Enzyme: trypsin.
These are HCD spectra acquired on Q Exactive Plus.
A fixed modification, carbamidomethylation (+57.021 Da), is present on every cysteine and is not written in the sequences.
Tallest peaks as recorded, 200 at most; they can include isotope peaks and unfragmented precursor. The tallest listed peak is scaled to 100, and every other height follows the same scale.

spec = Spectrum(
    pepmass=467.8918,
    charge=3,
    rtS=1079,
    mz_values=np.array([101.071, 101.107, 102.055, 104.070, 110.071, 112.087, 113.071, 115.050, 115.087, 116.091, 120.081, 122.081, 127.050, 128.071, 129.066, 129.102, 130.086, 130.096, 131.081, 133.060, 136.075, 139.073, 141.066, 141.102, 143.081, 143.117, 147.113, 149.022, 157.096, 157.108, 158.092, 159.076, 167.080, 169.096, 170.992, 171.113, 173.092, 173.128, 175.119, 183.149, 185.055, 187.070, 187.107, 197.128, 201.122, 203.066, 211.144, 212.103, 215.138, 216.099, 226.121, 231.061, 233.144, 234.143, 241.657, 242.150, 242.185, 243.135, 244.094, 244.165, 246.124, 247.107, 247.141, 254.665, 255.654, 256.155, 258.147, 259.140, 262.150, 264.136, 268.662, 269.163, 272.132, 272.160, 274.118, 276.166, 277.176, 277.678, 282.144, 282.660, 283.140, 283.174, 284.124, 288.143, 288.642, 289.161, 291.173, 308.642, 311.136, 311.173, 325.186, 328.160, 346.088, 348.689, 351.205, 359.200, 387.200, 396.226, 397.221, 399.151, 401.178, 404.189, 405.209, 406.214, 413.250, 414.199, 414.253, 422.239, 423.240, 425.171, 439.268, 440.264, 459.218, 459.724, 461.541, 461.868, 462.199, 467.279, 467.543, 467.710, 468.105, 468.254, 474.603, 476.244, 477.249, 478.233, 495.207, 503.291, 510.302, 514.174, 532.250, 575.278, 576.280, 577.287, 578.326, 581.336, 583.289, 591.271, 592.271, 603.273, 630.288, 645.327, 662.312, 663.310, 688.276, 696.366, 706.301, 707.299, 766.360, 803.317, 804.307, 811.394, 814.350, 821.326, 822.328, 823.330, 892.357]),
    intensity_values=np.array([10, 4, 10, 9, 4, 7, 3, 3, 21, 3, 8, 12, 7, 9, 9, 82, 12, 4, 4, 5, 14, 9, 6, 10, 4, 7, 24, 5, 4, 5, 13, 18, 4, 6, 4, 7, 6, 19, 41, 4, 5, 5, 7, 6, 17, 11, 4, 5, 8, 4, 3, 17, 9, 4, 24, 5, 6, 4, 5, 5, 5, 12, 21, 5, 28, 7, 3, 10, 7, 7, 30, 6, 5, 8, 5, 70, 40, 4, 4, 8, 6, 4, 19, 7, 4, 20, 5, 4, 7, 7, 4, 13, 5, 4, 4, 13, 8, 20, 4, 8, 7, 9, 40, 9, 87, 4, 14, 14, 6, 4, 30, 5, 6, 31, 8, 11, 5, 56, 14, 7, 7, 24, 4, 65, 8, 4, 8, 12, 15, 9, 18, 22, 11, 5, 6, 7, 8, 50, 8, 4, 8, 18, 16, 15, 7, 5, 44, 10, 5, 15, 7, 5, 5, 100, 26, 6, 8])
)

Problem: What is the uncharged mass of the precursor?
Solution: Take the m/z, subtract 1.00728, multiply what remains by 3, and you get 1400.654 Da.

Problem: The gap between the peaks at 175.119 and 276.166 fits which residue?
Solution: The separation is 101.047, consistent with threonine (T) at residue mass 101.048.

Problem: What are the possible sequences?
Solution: LKGNPADDDAETR
Confidence in the match: 98%

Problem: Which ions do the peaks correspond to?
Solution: 175.119 y_1, 276.166 y_2, 405.209 y_3, 476.244 y_4, 591.271 y_5, 706.301 y_6, 821.326 y_7, 892.357 y_8, 495.207 y_9 2+, 242.185 b_2, 413.250 b_4, 510.302 b_5, 255.654 b_5 2+, 581.336 b_6, 291.173 b_6 2+, 696.366 b_7, 348.689 b_7 2+, 811.394 b_8, 157.108 y_1-H2O, 158.092 y_1-NH3, 259.140 y_2-NH3, 387.200 y_3-H2O, 459.218 y_4-NH3, 803.317 y_7-H2O, 141.102 b_3-H2O 2+, 396.226 b_4-NH3, 247.141 b_5-NH3 2+, 282.660 b_6-NH3 2+, 159.076 int(AD-CO), 169.096 int(PA), 187.070 int(AD), 203.066 int(DD-CO), 212.103 int(NP), 231.061 int(DD), 283.140 int(NPA), 284.124 int(PAD), 346.088 int(DDD), 397.221 int(KGNP), 399.151 int(PADD), 514.174 int(PADDD), 101.107 imm(K), 102.055 imm(E), 112.087 imm(R-NH3), 256.155 b_5 2+ M+1, 406.214 y_3 M+1, 414.253 b_4 M+1, 477.249 y_4 M+1, 592.271 y_5 M+1, 707.299 y_6 M+1, 822.328 y_7 M+1, 823.330 y_7 M+2